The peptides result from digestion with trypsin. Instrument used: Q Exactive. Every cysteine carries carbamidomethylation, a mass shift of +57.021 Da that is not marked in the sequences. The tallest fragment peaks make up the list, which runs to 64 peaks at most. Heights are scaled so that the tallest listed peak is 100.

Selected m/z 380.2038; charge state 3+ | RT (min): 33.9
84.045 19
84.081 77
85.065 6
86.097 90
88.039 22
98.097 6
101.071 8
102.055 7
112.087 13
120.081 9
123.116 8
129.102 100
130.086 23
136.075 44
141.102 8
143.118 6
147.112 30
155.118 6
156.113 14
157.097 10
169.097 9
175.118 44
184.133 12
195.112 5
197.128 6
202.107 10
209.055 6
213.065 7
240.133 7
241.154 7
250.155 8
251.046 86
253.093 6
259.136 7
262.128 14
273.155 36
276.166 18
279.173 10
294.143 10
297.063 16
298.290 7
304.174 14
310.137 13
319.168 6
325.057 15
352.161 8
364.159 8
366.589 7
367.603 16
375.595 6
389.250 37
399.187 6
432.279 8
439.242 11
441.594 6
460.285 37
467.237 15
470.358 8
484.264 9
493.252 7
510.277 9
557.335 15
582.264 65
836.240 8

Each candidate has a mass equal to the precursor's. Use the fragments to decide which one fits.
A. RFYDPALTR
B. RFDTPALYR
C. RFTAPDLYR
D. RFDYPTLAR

A.

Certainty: high, 99%
Annotation:
86.10,immonium L/I
582.26,b(4)+
175.12,y(1)+
136.08,immonium Y
389.25,y(3)+
460.29,y(4)+
88.04,immonium D
276.17,y(2)+
467.24,b(3)+
557.34,y(5)+
304.17,b(2)+
112.09,immonium R-NH3
439.24,a(3)+
279.17,y(5)++
120.08,immonium F
259.14,y(2)-NH3+